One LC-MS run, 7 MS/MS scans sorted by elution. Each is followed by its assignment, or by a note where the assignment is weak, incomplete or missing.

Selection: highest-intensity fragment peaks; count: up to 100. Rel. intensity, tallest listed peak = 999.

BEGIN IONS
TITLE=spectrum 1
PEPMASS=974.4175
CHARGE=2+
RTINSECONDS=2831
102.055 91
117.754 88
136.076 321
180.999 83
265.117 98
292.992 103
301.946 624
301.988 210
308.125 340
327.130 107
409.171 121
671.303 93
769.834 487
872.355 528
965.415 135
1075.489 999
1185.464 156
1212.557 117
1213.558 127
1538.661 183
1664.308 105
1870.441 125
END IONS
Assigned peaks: 1075.489 [y9] | 1212.557 [y10] | 1538.661 [y13] | 769.834 [y13++] | 308.125 [b3] | 409.171 [b4] | 872.355 [b8] | 1185.464 [b11] | 965.415 [precursor-NH3++] | 265.117 [internal YT] | 327.130 [internal PND] | 102.055 [imm E] | 136.076 [imm Y] | 1213.558 [y10 isotope]
Possible peptides:
* SGYTPNDHPSESEWNAR with an M+1 precursor (probable)
Backbone bonds with an ion: 5 of 16

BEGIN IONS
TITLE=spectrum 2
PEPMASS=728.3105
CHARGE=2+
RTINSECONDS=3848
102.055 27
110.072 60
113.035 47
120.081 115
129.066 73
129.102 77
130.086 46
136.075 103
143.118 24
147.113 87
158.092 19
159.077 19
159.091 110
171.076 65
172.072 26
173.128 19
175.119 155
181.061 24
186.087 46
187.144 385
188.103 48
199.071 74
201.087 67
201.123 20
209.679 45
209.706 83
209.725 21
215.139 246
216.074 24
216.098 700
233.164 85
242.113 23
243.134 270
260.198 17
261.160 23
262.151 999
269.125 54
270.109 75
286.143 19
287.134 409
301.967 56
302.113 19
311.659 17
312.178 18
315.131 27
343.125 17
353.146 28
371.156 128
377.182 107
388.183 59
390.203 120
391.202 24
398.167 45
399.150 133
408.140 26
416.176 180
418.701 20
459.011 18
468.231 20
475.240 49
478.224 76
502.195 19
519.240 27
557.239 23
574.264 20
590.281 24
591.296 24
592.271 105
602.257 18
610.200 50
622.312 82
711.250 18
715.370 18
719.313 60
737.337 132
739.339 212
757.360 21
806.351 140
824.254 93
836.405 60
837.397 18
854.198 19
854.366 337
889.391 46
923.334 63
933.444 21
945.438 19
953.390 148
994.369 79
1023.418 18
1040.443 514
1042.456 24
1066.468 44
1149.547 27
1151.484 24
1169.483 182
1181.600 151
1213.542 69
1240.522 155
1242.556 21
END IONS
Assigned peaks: 175.119 [y1] | 262.151 [y2] | 377.182 [y3] | 478.224 [y4] | 592.271 [y5] | 739.339 [y6] | 854.366 [y7] | 1040.443 [y8] | 1169.483 [y9] | 1240.522 [y10] | 216.098 [b2] | 287.134 [b3] | 416.176 [b4] | 602.257 [b5] | 158.092 [y1-NH3] | 574.264 [y5-H2O] | 1023.418 [y8-NH3] | 1151.484 [y9-H2O] | 199.071 [b2-NH3] | 269.125 [b3-H2O] | 270.109 [b3-NH3] | 398.167 [b4-H2O] | 399.150 [b4-NH3] | 188.103 [a2] | 388.183 [a4] | 719.313 [precursor-H2O++] | 186.087 [internal NA] | 201.087 [internal AE] | 302.113 [internal WD] | 315.131 [internal NAE] | 502.195 [internal AEWD] | 102.055 [imm E] | 120.081 [imm F] | 159.091 [imm W]
Possible peptides:
* TNAEWDFNTN(deam)SR (confident)
Precursor mass error: +0.1 ppm
Backbone bonds with an ion: 10 of 11

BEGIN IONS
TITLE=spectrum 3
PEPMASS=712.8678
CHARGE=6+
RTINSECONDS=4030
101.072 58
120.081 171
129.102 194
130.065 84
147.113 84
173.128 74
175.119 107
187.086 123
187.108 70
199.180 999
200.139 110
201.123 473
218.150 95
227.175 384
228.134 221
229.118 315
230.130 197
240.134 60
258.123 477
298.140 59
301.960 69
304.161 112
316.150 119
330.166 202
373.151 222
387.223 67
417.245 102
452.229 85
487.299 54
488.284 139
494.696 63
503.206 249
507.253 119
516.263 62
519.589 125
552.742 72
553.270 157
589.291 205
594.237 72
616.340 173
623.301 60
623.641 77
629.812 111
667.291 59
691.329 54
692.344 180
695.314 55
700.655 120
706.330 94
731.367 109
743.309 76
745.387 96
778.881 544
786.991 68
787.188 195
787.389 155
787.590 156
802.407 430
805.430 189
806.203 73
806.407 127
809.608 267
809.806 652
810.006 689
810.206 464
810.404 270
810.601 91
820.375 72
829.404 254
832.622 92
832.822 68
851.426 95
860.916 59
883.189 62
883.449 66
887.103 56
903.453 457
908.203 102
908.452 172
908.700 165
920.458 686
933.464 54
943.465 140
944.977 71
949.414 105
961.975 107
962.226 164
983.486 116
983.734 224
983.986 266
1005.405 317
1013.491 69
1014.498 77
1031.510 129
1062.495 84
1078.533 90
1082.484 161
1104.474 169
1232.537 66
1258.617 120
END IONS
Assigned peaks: 147.113 [y1] | 218.150 [y2] | 691.329 [y6] | 820.375 [y7] | 949.414 [y8] | 1062.495 [y9] | 1258.617 [y11] | 629.812 [y11++] | 851.426 [y15++] | 1078.533 [y19++] | 227.175 [b2] | 129.102 [y1-H2O] | 200.139 [y2-H2O] | 201.123 [y2-NH3] | 330.166 [y3-NH3] | 199.180 [a2] | 101.072 [imm Q]
Possible peptides:
* IILSDVTLENKKEEDTTGKPEEVSVEKPVIEEDQTEAK with an M+2 precursor (possible)
* IILSDVTLEN(deam)KKEEDTTGKPEEVSVEKPVIEEDQTEAK with an M+1 precursor (unlikely)
A deamidated peptide is hard to tell from a heavier isotope of the unmodified one.

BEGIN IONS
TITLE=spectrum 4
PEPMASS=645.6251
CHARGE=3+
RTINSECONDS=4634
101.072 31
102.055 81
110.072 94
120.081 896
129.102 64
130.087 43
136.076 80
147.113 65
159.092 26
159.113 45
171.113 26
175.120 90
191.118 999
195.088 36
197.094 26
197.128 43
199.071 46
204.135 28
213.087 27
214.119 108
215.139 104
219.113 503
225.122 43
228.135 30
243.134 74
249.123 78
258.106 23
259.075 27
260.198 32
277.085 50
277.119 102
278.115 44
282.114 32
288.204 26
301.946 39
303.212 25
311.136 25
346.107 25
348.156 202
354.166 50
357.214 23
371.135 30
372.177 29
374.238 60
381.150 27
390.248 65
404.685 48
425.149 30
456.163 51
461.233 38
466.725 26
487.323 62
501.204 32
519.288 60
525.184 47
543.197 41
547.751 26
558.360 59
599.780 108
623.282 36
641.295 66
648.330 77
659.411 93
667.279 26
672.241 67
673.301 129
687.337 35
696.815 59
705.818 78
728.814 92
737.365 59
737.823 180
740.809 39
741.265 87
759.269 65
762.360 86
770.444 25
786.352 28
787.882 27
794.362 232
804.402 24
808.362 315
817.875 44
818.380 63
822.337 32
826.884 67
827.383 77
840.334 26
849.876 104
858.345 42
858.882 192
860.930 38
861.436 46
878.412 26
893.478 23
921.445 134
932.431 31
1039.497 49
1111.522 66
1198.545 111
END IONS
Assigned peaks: 175.120 [y1] | 303.212 [y2] | 390.248 [y3] | 519.288 [y4] | 648.330 [y5] | 808.362 [y6] | 404.685 [y6++] | 921.445 [y7] | 1111.522 [y8] | 1198.545 [y9] | 599.780 [y9++] | 673.301 [y10++] | 737.823 [y11++] | 794.362 [y12++] | 858.882 [y13++] | 219.113 [b2] | 348.156 [b3] | 461.233 [b4] | 547.751 [y8-NH3++] | 641.295 [y10-CH4SO++] | 705.818 [y11-CH4SO++] | 728.814 [y11-H2O++] | 762.360 [y12-CH4SO++] | 826.884 [y13-CH4SO++] | 849.876 [y13-H2O++] | 191.118 [a2] | 215.139 [internal EL-CO] | 225.122 [internal EL-H2O] | 243.134 [internal EL] | 249.123 [internal FE-CO] | 259.075 [internal EM(ox)-H2O] | 277.085 [internal EM(ox)] | 277.119 [internal FE] | 278.115 [internal SW(kyn)] | 354.166 [internal ELE-H2O] | 372.177 [internal ELE] | 425.149 [internal M(ox)SW(kyn)] | 102.055 [imm E] | 120.081 [imm F] | 159.092 [imm W] | 827.383 [y13-CH4SO++ isotope]
Possible peptides:
* AFELEM(ox)SW(kyn)IC(cam)EESKR (probable)
Precursor mass error: -0.8 ppm
Backbone bonds with an ion: 13 of 14

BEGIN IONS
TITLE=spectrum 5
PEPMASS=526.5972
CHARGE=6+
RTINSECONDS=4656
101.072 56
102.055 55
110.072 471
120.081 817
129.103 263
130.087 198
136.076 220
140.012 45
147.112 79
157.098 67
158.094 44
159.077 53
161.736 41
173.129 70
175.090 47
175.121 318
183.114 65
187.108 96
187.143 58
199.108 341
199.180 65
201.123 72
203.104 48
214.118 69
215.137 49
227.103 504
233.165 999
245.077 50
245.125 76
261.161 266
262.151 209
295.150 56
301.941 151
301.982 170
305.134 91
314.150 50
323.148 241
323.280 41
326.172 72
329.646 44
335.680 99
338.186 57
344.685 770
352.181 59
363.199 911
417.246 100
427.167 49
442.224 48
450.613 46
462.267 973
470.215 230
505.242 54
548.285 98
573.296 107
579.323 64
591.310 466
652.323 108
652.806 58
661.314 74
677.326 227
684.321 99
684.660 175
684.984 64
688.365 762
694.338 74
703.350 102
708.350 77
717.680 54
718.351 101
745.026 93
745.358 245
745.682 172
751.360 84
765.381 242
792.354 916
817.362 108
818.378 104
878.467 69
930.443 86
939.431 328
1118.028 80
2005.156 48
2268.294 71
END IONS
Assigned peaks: 175.121 [y1] | 262.151 [y2] | 363.199 [y3] | 462.267 [y4] | 591.310 [y5] | 688.365 [y6] | 344.685 [y6++] | 323.148 [b3] | 470.215 [b4] | 817.362 [b7] | 930.443 [b8] | 684.321 [b17+++] | 245.125 [y2-NH3] | 573.296 [y5-H2O] | 335.680 [y6-H2O++] | 305.134 [b3-H2O] | 158.094 [a2] | 295.150 [a3] | 442.224 [a4] | 173.129 [internal VT-CO] | 183.114 [internal VT-H2O] | 199.108 [internal TP] | 201.123 [internal VT] | 227.103 [internal PE] | 326.172 [internal LPD] | 102.055 [imm E] | 110.072 [imm H] | 120.081 [imm F] | 136.076 [imm Y] | 684.660 [b17+++ isotope]
Possible peptides:
* ANHFFAELPDKDLHHYDVTITPEVTSR with an M+2 precursor (probable)
Backbone bonds with an ion: 11 of 26

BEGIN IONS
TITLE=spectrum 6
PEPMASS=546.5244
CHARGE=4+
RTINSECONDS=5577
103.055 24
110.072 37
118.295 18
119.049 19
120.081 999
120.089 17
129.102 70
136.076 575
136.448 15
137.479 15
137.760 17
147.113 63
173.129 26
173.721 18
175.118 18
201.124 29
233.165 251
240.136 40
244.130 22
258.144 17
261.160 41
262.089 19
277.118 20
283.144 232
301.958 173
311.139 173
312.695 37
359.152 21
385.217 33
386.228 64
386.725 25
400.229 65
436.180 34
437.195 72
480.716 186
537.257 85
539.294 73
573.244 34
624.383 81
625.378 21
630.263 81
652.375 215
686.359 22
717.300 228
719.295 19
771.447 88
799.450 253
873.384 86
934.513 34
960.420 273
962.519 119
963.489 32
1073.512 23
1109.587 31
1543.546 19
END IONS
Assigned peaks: 147.113 [y1] | 436.180 [y3] | 573.244 [y4] | 630.263 [y5] | 717.300 [y6] | 359.152 [y6++] | 873.384 [y8] | 437.195 [y8++] | 960.420 [y9] | 480.716 [y9++] | 1073.512 [y10] | 537.257 [y10++] | 385.217 [b3] | 539.294 [b5] | 652.375 [b6] | 799.450 [b7] | 400.229 [b7++] | 962.519 [b8] | 1109.587 [b9] | 129.102 [y1-H2O] | 258.144 [y2-H2O] | 201.124 [a2] | 624.383 [a6] | 771.447 [a7] | 934.513 [a8] | 233.165 [internal LF-CO] | 244.130 [internal SGV] | 261.160 [internal LF] | 283.144 [internal FY-CO] | 311.139 [internal FY] | 110.072 [imm H] | 120.081 [imm F] | 136.076 [imm Y]
Possible peptides:
* LDRPGLFYFISGVSGHC(cam)EK with an M+1 precursor (confident)
Backbone bonds with an ion: 13 of 18

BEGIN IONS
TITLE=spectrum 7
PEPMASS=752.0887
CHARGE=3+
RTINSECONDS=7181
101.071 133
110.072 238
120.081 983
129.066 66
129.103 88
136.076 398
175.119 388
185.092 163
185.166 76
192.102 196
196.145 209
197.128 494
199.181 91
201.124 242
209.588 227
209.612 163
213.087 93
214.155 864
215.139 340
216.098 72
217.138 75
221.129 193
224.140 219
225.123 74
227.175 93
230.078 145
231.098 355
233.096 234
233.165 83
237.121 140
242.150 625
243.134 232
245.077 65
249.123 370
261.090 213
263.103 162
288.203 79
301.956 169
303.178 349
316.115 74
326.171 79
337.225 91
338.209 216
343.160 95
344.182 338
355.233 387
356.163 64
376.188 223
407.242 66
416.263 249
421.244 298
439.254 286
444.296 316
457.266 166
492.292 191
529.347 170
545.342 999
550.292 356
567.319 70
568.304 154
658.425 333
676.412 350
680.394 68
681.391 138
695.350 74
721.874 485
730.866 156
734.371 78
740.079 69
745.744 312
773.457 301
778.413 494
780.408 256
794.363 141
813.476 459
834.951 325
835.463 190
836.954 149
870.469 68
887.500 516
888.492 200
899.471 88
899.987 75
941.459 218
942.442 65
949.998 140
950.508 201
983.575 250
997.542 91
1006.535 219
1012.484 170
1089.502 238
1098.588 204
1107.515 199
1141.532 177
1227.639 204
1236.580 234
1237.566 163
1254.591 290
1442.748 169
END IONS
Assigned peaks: 175.119 [y1] | 303.178 [y3] | 416.263 [y4] | 529.347 [y5] | 676.412 [y6] | 813.476 [y7] | 407.242 [y7++] | 983.575 [y9] | 492.292 [y9++] | 1098.588 [y10] | 1227.639 [y11] | 1442.748 [y13] | 721.874 [y13++] | 778.413 [y14++] | 834.951 [y15++] | 899.471 [y16++] | 949.998 [y17++] | 1006.535 [y18++] | 242.150 [b2] | 355.233 [b3] | 997.542 [y18-H2O++] | 224.140 [b2-H2O] | 225.123 [b2-NH3] | 337.225 [b3-H2O] | 338.209 [b3-NH3] | 439.254 [b4-NH3] | 567.319 [b5-H2O] | 568.304 [b5-NH3] | 680.394 [b6-H2O] | 681.391 [b6-NH3] | 780.408 [b14-H2O++] | 101.071 [a1] | 214.155 [a2] | 745.744 [precursor-H2O+++] | 129.066 [internal GA] | 197.128 [internal LT-H2O] | 199.181 [internal LL-CO] | 201.124 [internal LS] | 213.087 [internal TE-H2O] | 215.139 [internal LT] | 216.098 [internal SQ] | 227.175 [internal LL] | 231.098 [internal TE] | 243.134 [internal EI] | 245.077 [internal ED] | 326.171 [internal LTE-H2O] | 344.182 [internal LTE] | 457.266 [internal LLTE] | 110.072 [imm H] | 120.081 [imm F]
Possible peptides:
* QLLTEILSQEDGIHFLLGAR with an M+1 precursor (probable)
Backbone bonds with an ion: 15 of 19

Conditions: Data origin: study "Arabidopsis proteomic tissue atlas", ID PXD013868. Species of origin: Arabidopsis thaliana. Sample details: strain: Columbia-0; genotype: wild type. The digest was prepared with trypsin. For these measurements the instrument was Q Exactive HF and fragmentation was done by HCD.